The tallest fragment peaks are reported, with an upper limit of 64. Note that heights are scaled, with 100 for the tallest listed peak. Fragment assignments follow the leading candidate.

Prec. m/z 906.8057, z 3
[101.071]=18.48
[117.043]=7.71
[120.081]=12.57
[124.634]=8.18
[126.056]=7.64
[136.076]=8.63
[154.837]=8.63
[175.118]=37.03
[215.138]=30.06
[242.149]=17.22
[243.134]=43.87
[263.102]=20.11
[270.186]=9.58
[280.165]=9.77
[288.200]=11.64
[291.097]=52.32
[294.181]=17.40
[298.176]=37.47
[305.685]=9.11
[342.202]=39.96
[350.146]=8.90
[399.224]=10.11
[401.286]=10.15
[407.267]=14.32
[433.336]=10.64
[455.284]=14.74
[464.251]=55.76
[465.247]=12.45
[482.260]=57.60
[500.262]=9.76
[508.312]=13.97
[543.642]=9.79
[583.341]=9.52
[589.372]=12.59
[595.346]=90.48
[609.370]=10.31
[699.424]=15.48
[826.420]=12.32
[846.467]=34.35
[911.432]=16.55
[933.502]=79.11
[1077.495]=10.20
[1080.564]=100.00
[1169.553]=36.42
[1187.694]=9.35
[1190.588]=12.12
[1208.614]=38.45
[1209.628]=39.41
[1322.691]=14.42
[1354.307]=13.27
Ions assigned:
101.07	imm Q
120.08	imm F
175.12	y1
215.14	a2
242.15	LQ internal
243.13	b2
288.20	y2
342.20	b3
401.29	y3
455.28	b4
583.34	b5
589.37	y5
699.42	y6-18
826.42	b7
846.47	y7
933.50	y8
1080.56	y9
1169.55	b10
1208.61	y10
Best hit: IEVLQNELDDVQLQFSEQSTLIR selected as M+1
Probability: 90%
Modifications: none; Chemical formula: C118H193N31O42; Monoisotopic mass: 2716.3919 Da; Backbone bonds with an ion: 14 of 22; Protein's organism: Homo sapiens; Residues the ladder does not order: I1-E2, N6-E7, L8-D10, V11-L13, E17-Q18, S19-T20

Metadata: The sample was obtained from Homo sapiens. Sample conditions: fraction: 07. Proteins were subjected to digestion with trypsin. Fragmented using HCD.